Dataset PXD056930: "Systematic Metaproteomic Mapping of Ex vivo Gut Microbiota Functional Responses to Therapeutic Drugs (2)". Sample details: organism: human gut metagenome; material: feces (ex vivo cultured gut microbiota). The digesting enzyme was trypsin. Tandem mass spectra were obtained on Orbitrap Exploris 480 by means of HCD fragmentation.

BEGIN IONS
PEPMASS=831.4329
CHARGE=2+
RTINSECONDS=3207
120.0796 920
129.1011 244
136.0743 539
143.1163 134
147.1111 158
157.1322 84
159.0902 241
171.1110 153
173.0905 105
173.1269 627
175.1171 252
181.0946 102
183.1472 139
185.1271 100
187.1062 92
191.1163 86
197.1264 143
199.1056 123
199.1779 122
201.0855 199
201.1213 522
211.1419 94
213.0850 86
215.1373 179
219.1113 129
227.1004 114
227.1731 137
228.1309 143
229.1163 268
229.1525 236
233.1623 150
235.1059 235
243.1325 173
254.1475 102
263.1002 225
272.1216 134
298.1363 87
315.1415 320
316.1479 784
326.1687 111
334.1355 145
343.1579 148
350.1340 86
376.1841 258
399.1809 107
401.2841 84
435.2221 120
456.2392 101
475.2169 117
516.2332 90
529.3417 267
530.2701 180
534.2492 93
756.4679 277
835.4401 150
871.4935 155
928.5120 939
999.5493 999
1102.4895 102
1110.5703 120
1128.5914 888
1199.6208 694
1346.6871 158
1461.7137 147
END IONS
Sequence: SLDFAEAGDNIGALLR
Match probability: 0.99
Runners-up: none close
Modifications: none
Molecular formula: C72H116N20O25
Calculated mass: 1660.8420 Da
Precursor error: +5.5 ppm
Matched intensity: 72%
Observed mass: 1660.851 Da
Explained peaks: imm(F) at 120.08; int(IG-CO) at 143.12; int(AL-CO) at 157.13; int(IG) at 171.11; int(AE-CO) at 173.09; a_2 at 173.13; y_1 at 175.12; int(AL) at 185.13; int(FA-CO) at 191.12; int(LL-CO) at 199.18; int(AE) at 201.09; b_2 at 201.12; int(FA) at 219.11; int(LL) at 227.17; int(NI) at 228.13; int(LD) at 229.12; int(DF-CO) at 235.11; int(DF) at 263.10; int(AEA) at 272.12; b_3-H2O at 298.14; b_3 at 316.15; int(DFA) at 334.14; int(DNI) at 343.16; int(LDF) at 376.18; y_3 at 401.28; b_5-H2O at 516.23; y_5 at 529.34; b_5 at 534.25; y_7 at 756.47; y_8 at 871.49; y_9 at 928.51; y_10 at 999.55; y_11-H2O at 1110.57; y_11 at 1128.59; y_12 at 1199.62; y_13 at 1346.69; y_14 at 1461.71